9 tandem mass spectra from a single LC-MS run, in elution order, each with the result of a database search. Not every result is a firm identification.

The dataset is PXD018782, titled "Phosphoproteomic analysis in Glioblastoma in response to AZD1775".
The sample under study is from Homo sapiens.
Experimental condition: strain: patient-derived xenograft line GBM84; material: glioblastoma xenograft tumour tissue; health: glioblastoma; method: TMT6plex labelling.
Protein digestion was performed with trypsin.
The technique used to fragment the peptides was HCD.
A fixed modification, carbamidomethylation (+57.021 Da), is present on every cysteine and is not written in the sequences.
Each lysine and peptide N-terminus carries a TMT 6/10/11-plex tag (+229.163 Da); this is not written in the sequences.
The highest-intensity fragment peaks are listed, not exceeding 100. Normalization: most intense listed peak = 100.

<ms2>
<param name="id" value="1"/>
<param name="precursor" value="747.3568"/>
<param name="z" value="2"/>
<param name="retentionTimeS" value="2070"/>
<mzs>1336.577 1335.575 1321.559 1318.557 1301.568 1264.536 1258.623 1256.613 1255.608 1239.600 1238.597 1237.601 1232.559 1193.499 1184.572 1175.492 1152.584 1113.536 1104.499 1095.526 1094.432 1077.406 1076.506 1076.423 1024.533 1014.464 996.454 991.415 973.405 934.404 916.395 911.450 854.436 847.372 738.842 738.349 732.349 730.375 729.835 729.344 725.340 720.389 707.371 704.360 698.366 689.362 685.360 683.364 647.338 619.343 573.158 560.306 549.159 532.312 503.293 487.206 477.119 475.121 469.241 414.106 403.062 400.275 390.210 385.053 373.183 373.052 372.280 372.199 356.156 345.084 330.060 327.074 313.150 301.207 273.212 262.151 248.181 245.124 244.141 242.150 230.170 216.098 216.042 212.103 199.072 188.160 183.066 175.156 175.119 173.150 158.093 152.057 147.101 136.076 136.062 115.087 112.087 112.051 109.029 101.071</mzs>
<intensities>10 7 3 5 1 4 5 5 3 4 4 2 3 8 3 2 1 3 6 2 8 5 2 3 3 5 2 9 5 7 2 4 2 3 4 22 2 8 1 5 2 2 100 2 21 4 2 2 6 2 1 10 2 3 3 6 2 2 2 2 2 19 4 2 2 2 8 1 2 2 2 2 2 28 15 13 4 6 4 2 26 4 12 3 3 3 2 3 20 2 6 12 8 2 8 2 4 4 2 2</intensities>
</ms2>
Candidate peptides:
1. AVCSTY(ph)LQSR (prob. 99%)
Elemental formula: C57[13C]4H102N16[15N]O22PS
Mass error: +2.8 ppm
Residues the ladder does not order: T5-Y6
Matched peaks: 101.071 [imm Q], 112.087 [imm R-NH3], 136.076 [imm Y], 158.093 [y1-NH3], 175.119 [y1], 216.042 [imm Y(ph)], 216.098 [int. QS], 230.170 [intact tag], 242.150 [int. LQ], 244.141 [y2-H2O], 245.124 [y2-NH3], 262.151 [y2], 273.212 [a1], 301.207 [b1], 327.074 [int. TY(ph)-H2O], 345.084 [int. TY(ph)], 372.199 [y3-H2O], 372.280 [a2], 373.183 [y3-NH3], 390.210 [y3], 400.275 [b2], 503.293 [y4], 532.312 [a3], 560.306 [b3], 619.343 [a4], 647.338 [b4], 698.366 [precursor-H3PO4^2], 730.375 [b5-H2O], 738.349 [precursor-H2O^2], 738.842 [precursor-NH3^2], 847.372 [y6], 916.395 [y7-H2O], 934.404 [y7], 973.405 [b6-H2O], 991.415 [b6], 1076.423 [y8-H2O], 1076.506 [a7], 1077.406 [y8-NH3], 1094.432 [y8], 1104.499 [b7], 1175.492 [y9-H2O], 1193.499 [y9], 1232.559 [b8], 1301.568 [b9-H2O]

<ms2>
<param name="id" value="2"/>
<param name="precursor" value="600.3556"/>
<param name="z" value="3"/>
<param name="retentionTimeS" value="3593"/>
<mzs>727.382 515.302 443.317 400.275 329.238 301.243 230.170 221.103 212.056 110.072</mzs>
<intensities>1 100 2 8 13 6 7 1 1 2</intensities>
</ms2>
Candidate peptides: no reliable match

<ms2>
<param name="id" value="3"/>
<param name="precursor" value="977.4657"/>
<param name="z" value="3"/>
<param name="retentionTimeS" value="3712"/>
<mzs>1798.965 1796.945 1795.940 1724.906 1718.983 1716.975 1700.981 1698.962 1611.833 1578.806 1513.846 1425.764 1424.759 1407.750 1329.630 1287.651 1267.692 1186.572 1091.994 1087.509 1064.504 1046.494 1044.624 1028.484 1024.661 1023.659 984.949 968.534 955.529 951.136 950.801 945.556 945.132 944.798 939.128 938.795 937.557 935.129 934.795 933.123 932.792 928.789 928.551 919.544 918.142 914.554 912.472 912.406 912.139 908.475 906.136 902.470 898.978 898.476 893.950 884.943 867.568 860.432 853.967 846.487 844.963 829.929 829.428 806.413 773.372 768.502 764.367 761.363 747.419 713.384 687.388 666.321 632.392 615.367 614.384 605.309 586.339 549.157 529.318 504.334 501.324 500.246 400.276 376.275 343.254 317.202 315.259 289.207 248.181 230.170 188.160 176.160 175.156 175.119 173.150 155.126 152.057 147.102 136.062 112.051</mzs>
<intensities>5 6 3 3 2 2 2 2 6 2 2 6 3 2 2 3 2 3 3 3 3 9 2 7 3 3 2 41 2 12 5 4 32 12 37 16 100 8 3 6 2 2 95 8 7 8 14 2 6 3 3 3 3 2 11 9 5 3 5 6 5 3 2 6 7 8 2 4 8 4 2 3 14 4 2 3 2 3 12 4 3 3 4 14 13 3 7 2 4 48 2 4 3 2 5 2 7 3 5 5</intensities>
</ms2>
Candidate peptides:
1. SSGSGS(ph)SVADERVDY(ph)VVVDQQK (prob. 55%)
2. SSGSGSS(ph)VADERVDY(ph)VVVDQQK (prob. 30%)
3. other (prob. 15%)
From protein: GRB2-associated-binding protein 1 (GAB1, Q13480)
Residues: 645-666
Matched peaks for the leading candidate: 230.170 [intact tag], 289.207 [a1], 317.202 [b1], 376.275 [y1], 504.334 [y2], 605.309 [b5], 614.384 [y3-H2O], 615.367 [y3-NH3], 632.392 [y3], 666.321 [b12-H3PO4^2], 747.419 [y4], 761.363 [b7-H3PO4], 773.372 [b14-H3PO4^2], 829.428 [y11^2], 829.929 [y11^2 isotope], 846.487 [y5], 860.432 [b8-H3PO4], 884.943 [y12-H2O^2], 893.950 [y12^2], 944.798 [precursor-H3PO4^3], 945.132 [precursor-H3PO4^3 isotope], 945.556 [y6], 1044.624 [y7], 1046.494 [b10-H3PO4], 1186.572 [y19-H3PO4^2], 1287.651 [y8]

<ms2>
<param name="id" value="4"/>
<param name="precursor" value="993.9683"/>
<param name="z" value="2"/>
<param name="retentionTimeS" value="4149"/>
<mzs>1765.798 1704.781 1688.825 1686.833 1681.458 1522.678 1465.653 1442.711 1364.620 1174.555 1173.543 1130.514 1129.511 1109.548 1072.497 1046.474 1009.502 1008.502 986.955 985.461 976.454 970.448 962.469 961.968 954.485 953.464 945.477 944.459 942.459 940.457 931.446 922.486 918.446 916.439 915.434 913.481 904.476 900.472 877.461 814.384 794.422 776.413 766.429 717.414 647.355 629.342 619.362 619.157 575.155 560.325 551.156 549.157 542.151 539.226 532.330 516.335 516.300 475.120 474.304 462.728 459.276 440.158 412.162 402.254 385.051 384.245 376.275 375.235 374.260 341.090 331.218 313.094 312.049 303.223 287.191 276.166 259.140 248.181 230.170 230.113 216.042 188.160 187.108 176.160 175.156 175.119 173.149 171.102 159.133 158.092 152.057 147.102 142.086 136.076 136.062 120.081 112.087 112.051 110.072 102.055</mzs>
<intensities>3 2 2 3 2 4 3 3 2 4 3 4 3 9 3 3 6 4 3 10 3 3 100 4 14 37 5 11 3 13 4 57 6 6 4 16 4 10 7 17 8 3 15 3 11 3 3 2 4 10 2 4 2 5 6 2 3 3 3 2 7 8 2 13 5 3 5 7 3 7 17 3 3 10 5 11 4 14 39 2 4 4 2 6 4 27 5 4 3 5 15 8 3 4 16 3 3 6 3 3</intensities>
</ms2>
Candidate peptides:
1. TAGTSFM(ox)MTPY(ph)VVTR (prob. 95%)
Elemental formula: C81[13C]4H137N19[15N]O28PS2
Mass error: +1.3 ppm
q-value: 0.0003
Residues the ladder does not order: P10-Y11
Matched peaks: 112.087 [imm R-NH3], 120.081 [imm F], 136.076 [imm Y], 158.092 [y1-NH3], 175.119 [y1], 216.042 [imm Y(ph)], 230.113 [int. AGT], 230.170 [intact tag], 259.140 [y2-NH3], 276.166 [y2], 303.223 [a1], 331.218 [b1], 374.260 [a2], 375.235 [y3], 384.245 [b2-H2O], 402.254 [b2], 440.158 [int. PY(ph)V], 459.276 [b3], 474.304 [y4], 532.330 [a4], 539.226 [int. PY(ph)VV], 560.325 [b4], 619.362 [a5], 629.342 [b5-H2O], 647.355 [b5], 766.429 [a6], 776.413 [b6-H2O], 794.422 [b6], 814.384 [y6], 877.461 [b7-CH4SO], 915.434 [y7], 961.968 [precursor-CH4SO^2], 985.461 [precursor-NH3^2], 1008.502 [b8-CH4SO], 1046.474 [y8], 1072.497 [b8], 1109.548 [b9-CH4SO], 1129.511 [y9-CH4SO], 1130.514 [y9-CH4SO isotope], 1173.543 [b9], 1174.555 [b9 isotope]

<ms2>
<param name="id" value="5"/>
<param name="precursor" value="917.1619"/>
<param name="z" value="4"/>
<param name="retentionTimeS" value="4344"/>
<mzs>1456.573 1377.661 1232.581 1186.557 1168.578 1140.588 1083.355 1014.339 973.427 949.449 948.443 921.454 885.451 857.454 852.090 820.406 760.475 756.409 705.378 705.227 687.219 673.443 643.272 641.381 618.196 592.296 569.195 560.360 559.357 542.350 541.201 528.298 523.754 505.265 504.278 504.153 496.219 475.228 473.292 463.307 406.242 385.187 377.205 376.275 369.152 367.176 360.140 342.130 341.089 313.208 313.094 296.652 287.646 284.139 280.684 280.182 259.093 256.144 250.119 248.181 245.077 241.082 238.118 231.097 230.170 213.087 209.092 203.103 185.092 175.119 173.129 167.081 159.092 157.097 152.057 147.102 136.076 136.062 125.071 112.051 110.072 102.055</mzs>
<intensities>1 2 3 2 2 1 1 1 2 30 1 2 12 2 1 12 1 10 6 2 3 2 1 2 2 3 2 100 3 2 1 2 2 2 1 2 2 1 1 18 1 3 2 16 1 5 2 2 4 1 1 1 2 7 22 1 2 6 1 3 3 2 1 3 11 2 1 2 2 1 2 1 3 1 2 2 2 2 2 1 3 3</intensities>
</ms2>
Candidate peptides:
1. M(ox)QSLDEPWTEEEGDGSDHPYY(ph)NSIPSK (prob. 50%)
2. M(ox)QSLDEPWTEEEGDGSDHPY(ph)YNSIPSK (prob. 45%)
From protein: SHC-transforming protein 3 (SHC3, Q92529)
Residues: 322-348
Matched peaks for the leading candidate: 102.055 [imm E], 110.072 [imm H], 136.076 [imm Y], 157.097 [int. PS-CO], 159.092 [imm W], 167.081 [int. PS-H2O], 185.092 [int. PS], 203.103 [int. TE-CO], 213.087 [int. TE-H2O], 230.170 [intact tag], 231.097 [int. TE], 241.082 [int. EE-H2O], 245.077 [int. DE], 256.144 [int. PW-CO], 259.093 [int. EE], 280.684 [y3^2], 284.139 [int. PW], 342.130 [int. DEP], 360.140 [int. TEE], 367.176 [int. PWT-H2O], 376.275 [y1], 377.205 [b1], 385.187 [int. PWT], 463.307 [y2], 504.153 [int. PYY(ph)], 505.265 [b2], 528.298 [b3-CH4SO], 542.350 [y3-H2O], 560.360 [y3], 592.296 [b3], 618.196 [int. PYY(ph)N], 641.381 [b4-CH4SO], 643.272 [int. PWTEE], 673.443 [y4], 705.227 [int. PYY(ph)NS], 705.378 [b4], 756.409 [b5-CH4SO], 760.475 [y5], 820.406 [b5], 885.451 [b6-CH4SO], 921.454 [a6], 949.449 [b6], 973.427 [y15^2], 1168.578 [b8-CH4SO], 1232.581 [b8], 1377.661 [y9]

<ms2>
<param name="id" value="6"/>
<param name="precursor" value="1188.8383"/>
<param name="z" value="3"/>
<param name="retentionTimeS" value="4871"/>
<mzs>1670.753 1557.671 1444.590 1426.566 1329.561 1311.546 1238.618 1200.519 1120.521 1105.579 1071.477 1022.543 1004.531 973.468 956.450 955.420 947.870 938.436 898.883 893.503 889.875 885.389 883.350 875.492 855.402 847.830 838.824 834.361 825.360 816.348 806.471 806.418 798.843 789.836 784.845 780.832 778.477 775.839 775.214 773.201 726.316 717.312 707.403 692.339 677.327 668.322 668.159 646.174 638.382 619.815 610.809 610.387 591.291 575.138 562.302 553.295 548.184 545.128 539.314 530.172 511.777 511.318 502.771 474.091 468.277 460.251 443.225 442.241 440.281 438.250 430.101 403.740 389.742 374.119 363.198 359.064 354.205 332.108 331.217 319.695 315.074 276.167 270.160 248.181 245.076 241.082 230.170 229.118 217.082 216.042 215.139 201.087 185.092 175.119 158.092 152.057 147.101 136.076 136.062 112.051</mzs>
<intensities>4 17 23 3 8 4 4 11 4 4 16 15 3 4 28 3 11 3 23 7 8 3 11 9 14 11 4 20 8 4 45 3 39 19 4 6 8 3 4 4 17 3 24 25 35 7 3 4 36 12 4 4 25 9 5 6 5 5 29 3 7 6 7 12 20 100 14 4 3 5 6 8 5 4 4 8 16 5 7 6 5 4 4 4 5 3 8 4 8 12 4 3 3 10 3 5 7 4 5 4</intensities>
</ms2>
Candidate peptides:
1. THAVS(ph)VSETDDY(ph)AEIIDEEDTYTMPSTR (prob. 99%)
Elemental formula: C141[13C]4H225N34[15N]O63P2S
Mass error: +4.3 ppm
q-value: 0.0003
From protein: Focal adhesion kinase 1 (PTK2, Q05397)
Residues: 386-413
Residues the ladder does not order: S5-E8, T9-D11
Matched peaks: 136.076 [imm Y], 158.092 [y1-NH3], 175.119 [y1], 185.092 [int. PS], 201.087 [int. AE], 216.042 [imm Y(ph)], 217.082 [int. SE], 229.118 [int. ID], 230.170 [intact tag], 245.076 [int. DE], 270.160 [b3^2], 276.167 [y2], 315.074 [int. Y(ph)A], 319.695 [b4^2], 331.217 [b1], 332.108 [int. TDD], 354.205 [b5-H3PO4^2], 359.064 [int. DY(ph)], 363.198 [y3], 374.119 [int. DEE], 403.740 [b6-H3PO4^2], 430.101 [int. DY(ph)A], 440.281 [a2], 442.241 [y4-H2O], 443.225 [y4-NH3], 460.251 [y4], 468.277 [b2], 474.091 [int. DDY(ph)], 511.318 [a3], 511.777 [b8-H3PO4^2], 539.314 [b3], 545.128 [int. DDY(ph)A], 562.302 [b9-H3PO4^2], 575.138 [int. TDDY(ph)], 591.291 [y5], 610.387 [a4], 619.815 [b10-H3PO4^2], 638.382 [b4], 677.327 [b11-H3PO4^2], 692.339 [y6], 707.403 [b5-H3PO4], 717.312 [b11-H2O^2], 726.316 [b11^2], 798.843 [b12-H3PO4^2], 806.471 [b6-H3PO4], 834.361 [b13-H3PO4^2], 838.824 [b12-H2O^2], 847.830 [b12^2], 855.402 [y7], 883.350 [b13^2], 893.503 [b7-H3PO4], 898.883 [b14-H3PO4^2], 938.436 [y8-H2O], 947.870 [b14^2], 955.420 [b15-H3PO4^2], 956.450 [y8], 973.468 [b7-H2O], 1022.543 [b8-H3PO4], 1071.477 [y9], 1120.521 [b8], 1200.519 [y10], 1238.618 [b10-H3PO4], 1311.546 [y11-H2O], 1329.561 [y11], 1426.566 [y12-H2O], 1444.590 [y12], 1557.671 [y13], 1670.753 [y14]

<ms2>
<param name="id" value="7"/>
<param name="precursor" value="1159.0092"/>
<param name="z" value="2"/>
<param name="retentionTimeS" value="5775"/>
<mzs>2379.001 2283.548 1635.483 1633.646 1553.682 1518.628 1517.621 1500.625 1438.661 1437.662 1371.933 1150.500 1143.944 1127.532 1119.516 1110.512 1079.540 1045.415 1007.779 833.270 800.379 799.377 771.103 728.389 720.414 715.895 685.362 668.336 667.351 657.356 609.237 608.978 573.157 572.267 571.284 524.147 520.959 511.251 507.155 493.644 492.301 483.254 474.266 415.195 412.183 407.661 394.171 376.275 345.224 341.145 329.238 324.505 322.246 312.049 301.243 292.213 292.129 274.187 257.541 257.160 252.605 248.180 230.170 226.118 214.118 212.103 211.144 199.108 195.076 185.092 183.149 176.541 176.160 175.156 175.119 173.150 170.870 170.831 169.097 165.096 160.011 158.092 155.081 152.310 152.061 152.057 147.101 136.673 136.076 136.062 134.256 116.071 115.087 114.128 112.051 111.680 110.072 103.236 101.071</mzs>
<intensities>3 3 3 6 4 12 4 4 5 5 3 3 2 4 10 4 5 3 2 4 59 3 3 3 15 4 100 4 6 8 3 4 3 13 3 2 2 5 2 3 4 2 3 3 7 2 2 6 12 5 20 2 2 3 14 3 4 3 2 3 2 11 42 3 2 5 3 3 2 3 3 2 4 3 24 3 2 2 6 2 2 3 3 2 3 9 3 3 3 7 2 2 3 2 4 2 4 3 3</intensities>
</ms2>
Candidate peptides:
1. VY(ph)IDPFTY(ph)EDPNEAVR (prob. 65%)
2. VYIDPFT(ph)Y(ph)EDPNEAVR (prob. 25%)
3. VY(ph)IDPFT(ph)YEDPNEAVR (prob. 10%)
Matched peaks for the leading candidate: 136.076 [imm Y], 158.092 [y1-NH3], 175.119 [y1], 212.103 [int. PN], 230.170 [intact tag], 257.160 [y2-NH3], 274.187 [y2], 301.243 [a1], 329.238 [b1], 341.145 [int. PNE], 345.224 [y3], 412.183 [int. PNEA], 474.266 [y4], 511.251 [int. PNEAV], 571.284 [y5-NH3], 572.267 [b2], 657.356 [a3], 668.336 [y6-NH3], 800.379 [b4], 833.270 [int. PFTY(ph)ED], 1127.532 [b7-H2O], 1150.500 [precursor-NH3^2], 1517.621 [b9]

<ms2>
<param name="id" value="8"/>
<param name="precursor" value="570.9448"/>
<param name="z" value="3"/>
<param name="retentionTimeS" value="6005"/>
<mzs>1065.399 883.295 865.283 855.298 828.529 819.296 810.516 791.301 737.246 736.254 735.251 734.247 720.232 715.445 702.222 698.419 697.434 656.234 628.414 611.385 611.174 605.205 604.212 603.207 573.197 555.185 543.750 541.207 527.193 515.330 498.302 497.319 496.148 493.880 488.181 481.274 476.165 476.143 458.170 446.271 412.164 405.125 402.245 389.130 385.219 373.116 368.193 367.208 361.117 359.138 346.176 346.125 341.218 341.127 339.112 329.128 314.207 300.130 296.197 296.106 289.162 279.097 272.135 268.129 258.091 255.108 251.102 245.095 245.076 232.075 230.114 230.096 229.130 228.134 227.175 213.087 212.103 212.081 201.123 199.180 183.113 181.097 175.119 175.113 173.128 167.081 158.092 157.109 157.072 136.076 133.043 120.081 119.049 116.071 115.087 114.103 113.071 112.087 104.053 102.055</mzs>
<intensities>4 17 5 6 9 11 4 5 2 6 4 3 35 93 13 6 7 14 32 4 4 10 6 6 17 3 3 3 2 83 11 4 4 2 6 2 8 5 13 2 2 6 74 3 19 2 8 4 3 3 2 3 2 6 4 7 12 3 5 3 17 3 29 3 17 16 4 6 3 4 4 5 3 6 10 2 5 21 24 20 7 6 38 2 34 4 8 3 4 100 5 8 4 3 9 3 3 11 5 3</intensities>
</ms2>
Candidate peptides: unknown

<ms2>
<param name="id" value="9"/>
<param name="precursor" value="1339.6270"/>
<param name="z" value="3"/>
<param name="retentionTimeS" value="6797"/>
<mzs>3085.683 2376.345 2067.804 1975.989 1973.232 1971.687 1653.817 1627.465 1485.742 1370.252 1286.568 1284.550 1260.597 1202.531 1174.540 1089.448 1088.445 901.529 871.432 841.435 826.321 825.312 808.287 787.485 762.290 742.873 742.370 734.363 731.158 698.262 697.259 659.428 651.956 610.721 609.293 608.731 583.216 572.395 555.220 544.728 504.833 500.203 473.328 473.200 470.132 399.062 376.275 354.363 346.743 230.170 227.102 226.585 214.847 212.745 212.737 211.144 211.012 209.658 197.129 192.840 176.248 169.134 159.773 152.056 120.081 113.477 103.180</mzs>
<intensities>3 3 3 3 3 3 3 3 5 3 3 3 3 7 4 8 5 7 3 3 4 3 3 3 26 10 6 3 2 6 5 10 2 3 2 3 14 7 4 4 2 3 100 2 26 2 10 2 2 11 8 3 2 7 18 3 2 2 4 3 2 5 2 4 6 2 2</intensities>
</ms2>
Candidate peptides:
1. Y(ph)SSDPTGALTEDSIDDTFLPVPEY(ph)INQSVPK (prob. 85%)
2. other (prob. 15%)
Elemental formula: C167[13C]8H270N36[15N]2O65P2
Mass error: -2.1 ppm
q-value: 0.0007
From protein: Epidermal growth factor receptor (EGFR, P00533)
Residues: 1069-1099
Residues the ladder does not order: S2-D4, P5-A8, L9-V21, P22-I25
Matched peaks: 120.081 [imm F], 169.134 [int. PV-CO], 197.129 [int. PV], 211.144 [int. LP], 227.102 [int. PE], 230.170 [intact tag], 376.275 [y1], 470.132 [int. PEY(ph)], 473.200 [b1], 473.328 [y2], 572.395 [y3], 583.216 [int. PEY(ph)I], 659.428 [y4], 697.259 [int. PEY(ph)IN], 742.370 [y10^2], 742.873 [y10^2 isotope], 762.290 [b4], 787.485 [y5], 825.312 [int. PEY(ph)INQ], 901.529 [y6], 1088.445 [b8]